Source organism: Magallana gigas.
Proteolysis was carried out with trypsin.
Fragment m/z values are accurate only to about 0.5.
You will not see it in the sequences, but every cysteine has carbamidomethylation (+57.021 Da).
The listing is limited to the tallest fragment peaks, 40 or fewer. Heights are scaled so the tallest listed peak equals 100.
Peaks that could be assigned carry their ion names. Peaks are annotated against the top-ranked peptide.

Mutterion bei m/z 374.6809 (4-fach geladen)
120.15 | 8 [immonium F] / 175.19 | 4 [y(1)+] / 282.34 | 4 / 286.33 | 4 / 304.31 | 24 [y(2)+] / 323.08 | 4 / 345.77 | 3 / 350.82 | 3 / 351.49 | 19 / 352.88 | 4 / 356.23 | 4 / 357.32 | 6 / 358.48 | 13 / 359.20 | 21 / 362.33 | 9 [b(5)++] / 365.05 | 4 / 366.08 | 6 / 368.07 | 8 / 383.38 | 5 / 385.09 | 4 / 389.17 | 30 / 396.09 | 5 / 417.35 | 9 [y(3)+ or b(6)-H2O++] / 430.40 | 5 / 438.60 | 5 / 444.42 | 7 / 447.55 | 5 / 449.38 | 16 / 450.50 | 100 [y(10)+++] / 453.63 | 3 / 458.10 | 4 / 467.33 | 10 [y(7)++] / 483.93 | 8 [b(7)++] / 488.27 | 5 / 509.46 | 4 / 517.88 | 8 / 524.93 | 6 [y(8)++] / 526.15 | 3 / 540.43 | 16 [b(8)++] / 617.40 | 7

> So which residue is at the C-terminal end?
Arginine [R].

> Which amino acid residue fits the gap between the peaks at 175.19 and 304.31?
Observed difference: 129.12. Matching residue: glutamate (E). Residue mass: 129.04.

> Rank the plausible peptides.
FYHDCKDILER - 99%

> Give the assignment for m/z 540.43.
The peak at m/z 540.43 is assigned to b(8)++, which represents the first 8 residues (FYHDCKDI), charge 2+.

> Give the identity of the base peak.
That's y(10)+++ at m/z 450.50, in other words the last 10 residues (YHDCKDILER), charge 3+.

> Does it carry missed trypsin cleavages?
No cut occurred after K6, so the count is 1.